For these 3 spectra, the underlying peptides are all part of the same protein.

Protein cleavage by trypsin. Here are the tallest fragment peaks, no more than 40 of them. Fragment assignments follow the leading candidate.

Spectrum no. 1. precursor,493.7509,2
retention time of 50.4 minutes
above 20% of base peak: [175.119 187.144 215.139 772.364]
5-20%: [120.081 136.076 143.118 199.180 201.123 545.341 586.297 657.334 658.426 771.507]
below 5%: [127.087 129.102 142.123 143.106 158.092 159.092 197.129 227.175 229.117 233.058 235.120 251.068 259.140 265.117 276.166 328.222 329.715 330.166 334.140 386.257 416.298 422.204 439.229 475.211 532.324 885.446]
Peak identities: 175.119 y1, 276.166 y2, 439.229 y3, 586.297 y4, 657.334 y5, 772.364 y6, 885.446 y7, 215.139 b2, 330.166 b3, 158.092 y1-NH3, 259.140 y2-NH3, 422.204 y3-NH3, 197.129 b2-H2O, 187.144 a2, 201.123 internal LD-CO, 229.117 internal LD, 265.117 internal YT, 334.140 internal DAF, 120.081 imm. F, 136.076 imm. Y
Putative peptide: TLDAFYTR
Conf.: 99%
Alternative assignments: -

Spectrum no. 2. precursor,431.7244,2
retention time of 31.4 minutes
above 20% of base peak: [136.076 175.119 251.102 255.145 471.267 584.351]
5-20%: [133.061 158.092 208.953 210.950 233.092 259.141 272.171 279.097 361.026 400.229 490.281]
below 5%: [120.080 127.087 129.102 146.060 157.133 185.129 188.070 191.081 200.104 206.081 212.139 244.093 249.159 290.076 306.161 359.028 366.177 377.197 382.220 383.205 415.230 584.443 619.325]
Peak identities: 175.119 y1, 272.171 y2, 400.229 y3, 471.267 y4, 584.351 y5, 279.097 b2, 158.092 y1-NH3, 255.145 y2-NH3, 382.220 y3-H2O, 383.205 y3-NH3, 251.102 a2, 157.133 internal IA-CO, 185.129 internal IA, 200.104 internal AQ, 136.076 imm. Y
Putative peptide: DYIAQPR
Conf.: 99%
Alternative assignments: -

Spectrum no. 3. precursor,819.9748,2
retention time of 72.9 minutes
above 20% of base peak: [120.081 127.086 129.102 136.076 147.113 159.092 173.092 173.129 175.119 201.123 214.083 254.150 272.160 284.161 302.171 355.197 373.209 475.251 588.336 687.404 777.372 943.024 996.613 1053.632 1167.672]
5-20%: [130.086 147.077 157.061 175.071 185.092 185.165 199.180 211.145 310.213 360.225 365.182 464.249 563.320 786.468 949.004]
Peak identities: 147.113 y1, 360.225 y3, 475.251 y4, 588.336 y5, 687.404 y6, 786.468 y7, 996.613 y9, 1053.632 y10, 1167.672 y11, 201.123 b2, 302.171 b3, 373.209 b4, 129.102 y1-H2O, 130.086 y1-NH3, 284.161 b3-H2O, 355.197 b4-H2O, 173.129 a2, 173.092 internal TA, 211.145 internal PL, 254.150 internal VTA-H2O, 272.160 internal VTA, 310.213 internal PLV
Putative peptide: TVTAVNGPLVVLDNVK
Conf.: 99%
Alternative assignments: -

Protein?
Vacuolar proton pump subunit B (PTSG_07986, F2UGX4, Salpingoeca rosetta).

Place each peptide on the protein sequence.
DYIAQPR (19-25), TVTAVNGPLVVLDNVK (30-45), TLDAFYTR (482-489).

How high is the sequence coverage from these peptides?
Of the 522 residues in the protein, the peptides cover 31, or 6%.